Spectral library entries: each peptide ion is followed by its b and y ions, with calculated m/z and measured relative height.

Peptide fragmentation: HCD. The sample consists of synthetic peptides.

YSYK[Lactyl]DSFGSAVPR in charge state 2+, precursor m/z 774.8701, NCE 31
1. (175.119,432) (y1)
2. (251.103,229) (b2)
3. (272.172,840) (y2)
4. (371.240,124) (y3)
5. (414.166,97) (b3)
6. (442.277,70) (y4)
7. (529.309,97) (y5)
8. (568.291,22) (y10^2)
9. (586.331,515) (y6)
10. (614.282,35) (b4)
11. (649.822,95) (y11^2)
12. (693.338,5) (y12^2)
13. (729.309,35) (b5)
14. (733.399,282) (y7)
15. (816.341,3) (b6)
16. (820.431,600) (y8)
17. (935.458,999) (y9)
18. (963.409,3) (b7)
19. (1135.574,375) (y10)
20. (1178.500,5) (b10)
21. (1277.568,5) (b11)
22. (1298.638,150) (y11)
23. (1385.670,71) (y12)

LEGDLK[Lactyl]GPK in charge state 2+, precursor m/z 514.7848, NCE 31
1. (147.113,28) (y1)
2. (243.134,396) (b2)
3. (244.166,104) (y2)
4. (300.155,35) (b3)
5. (301.187,313) (y3)
6. (393.206,9) (b7^2)
7. (393.721,15) (y7^2)
8. (458.243,51) (y8^2)
9. (501.303,103) (y4)
10. (528.266,10) (b5)
11. (614.387,229) (y5)
12. (729.414,86) (y6)
13. (786.436,999) (y7)
14. (915.478,519) (y8)

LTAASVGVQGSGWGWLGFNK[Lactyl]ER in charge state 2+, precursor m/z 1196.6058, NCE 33
1. (175.119,507) (y1)
2. (618.321,340) (y4)
3. (822.410,802) (y6)
4. (935.495,429) (y7)
5. (1121.574,273) (y8)
6. (1178.595,999) (y9)
7. (1421.696,441) (y11)
8. (1565.750,669) (y13)
9. (1693.808,582) (y14)
10. (1849.898,470) (y16)

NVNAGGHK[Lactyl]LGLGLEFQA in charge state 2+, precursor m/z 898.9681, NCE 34
1. (214.119,567) (b2)
2. (218.114,549) (y2)
3. (328.162,218) (b3)
4. (365.182,290) (y3)
5. (399.199,128) (b4)
6. (425.712,18) (b8^2)
7. (456.220,36) (b5)
8. (482.254,20) (b9^2)
9. (494.225,22) (y4)
10. (510.765,69) (b10^2)
11. (513.242,22) (b6)
12. (567.307,71) (b11^2)
13. (595.817,320) (b12^2)
14. (650.300,449) (b7)
15. (652.359,44) (b13^2)
16. (664.330,24) (y6)
17. (699.872,20) (y13^2)
18. (716.881,46) (b14^2)
19. (850.417,999) (b8)
20. (963.501,896) (b9)
21. (1020.522,687) (b10)
22. (1133.606,723) (b11)
23. (1147.636,15) (y10)
24. (1190.628,864) (b12)
25. (1284.695,34) (y11)
26. (1303.712,507) (b13)
27. (1398.738,73) (y13)
28. (1432.754,698) (b14)
29. (1469.775,33) (y14)
30. (1579.823,140) (b15)
31. (1583.818,54) (y15)

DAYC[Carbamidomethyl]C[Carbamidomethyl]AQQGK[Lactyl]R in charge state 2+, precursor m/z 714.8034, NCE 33
1. (175.119,999) (y1)
2. (187.071,111) (b2)
3. (375.235,216) (y2)
4. (432.257,148) (y3)
5. (560.315,133) (y4)
6. (688.374,92) (y5)
7. (759.411,133) (y6)
8. (919.441,144) (y7)

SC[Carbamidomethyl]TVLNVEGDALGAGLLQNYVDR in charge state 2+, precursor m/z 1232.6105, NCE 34
1. (175.119,637) (y1)
2. (248.070,266) (b2)
3. (290.146,168) (y2)
4. (349.118,428) (b3)
5. (389.214,139) (y3)
6. (448.186,213) (b4)
7. (552.278,159) (y4)
8. (561.270,106) (b5)
9. (666.321,238) (y5)
10. (675.313,70) (b6)
11. (774.381,180) (b7)
12. (794.379,256) (y6)
13. (907.463,286) (y7)
14. (1020.547,104) (y8)
15. (1075.472,33) (b10)
16. (1077.569,539) (y9)
17. (1148.606,250) (y10)
18. (1205.627,999) (y11)
19. (1318.711,374) (y12)
20. (1389.749,566) (y13)
21. (1504.775,117) (y14)
22. (1561.797,506) (y15)
23. (1690.839,587) (y16)
24. (1789.908,175) (y17)
25. (1903.951,190) (y18)

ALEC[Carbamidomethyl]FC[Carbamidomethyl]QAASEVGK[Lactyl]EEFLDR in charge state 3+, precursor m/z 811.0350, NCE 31
1. (185.128,427) (b2)
2. (290.146,244) (y2)
3. (314.171,236) (b3)
4. (403.230,157) (y3)
5. (504.753,102) (y7^2)
6. (533.264,60) (y8^2)
7. (550.298,542) (y4)
8. (582.798,174) (y9^2)
9. (679.341,477) (y5)
10. (808.384,999) (y6)
11. (980.396,50) (b8)
12. (1008.500,116) (y7)
13. (1065.521,914) (y8)
14. (1164.589,703) (y9)
15. (1293.632,279) (y10)
16. (1380.664,58) (y11)
17. (1451.701,90) (y12)

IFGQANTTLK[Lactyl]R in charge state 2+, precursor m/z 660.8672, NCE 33
1. (175.119,664) (y1)
2. (261.160,189) (b2)
3. (318.181,87) (b3)
4. (375.235,183) (y2)
5. (488.319,114) (y3)
6. (589.367,157) (y4)
7. (690.414,160) (y5)
8. (804.457,457) (y6)
9. (875.495,660) (y7)
10. (1003.553,119) (y8)
11. (1060.575,999) (y9)
12. (1207.643,231) (y10)

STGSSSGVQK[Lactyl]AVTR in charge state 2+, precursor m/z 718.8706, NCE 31
1. (175.119,391) (y1)
2. (189.087,389) (b2)
3. (246.108,265) (b3)
4. (276.167,454) (y2)
5. (333.140,243) (b4)
6. (375.235,356) (y3)
7. (420.173,113) (b5)
8. (446.272,393) (y4)
9. (465.772,7) (y8^2)
10. (496.238,8) (b10^2)
11. (507.205,43) (b6)
12. (646.388,494) (y5)
13. (675.355,19) (y13^2)
14. (774.447,820) (y6)
15. (873.515,238) (y7)
16. (930.537,999) (y8)
17. (991.469,6) (b10)
18. (1017.569,894) (y9)
19. (1062.506,10) (b11)
20. (1104.601,244) (y10)
21. (1191.633,170) (y11)
22. (1248.654,476) (y12)
23. (1349.702,28) (y13)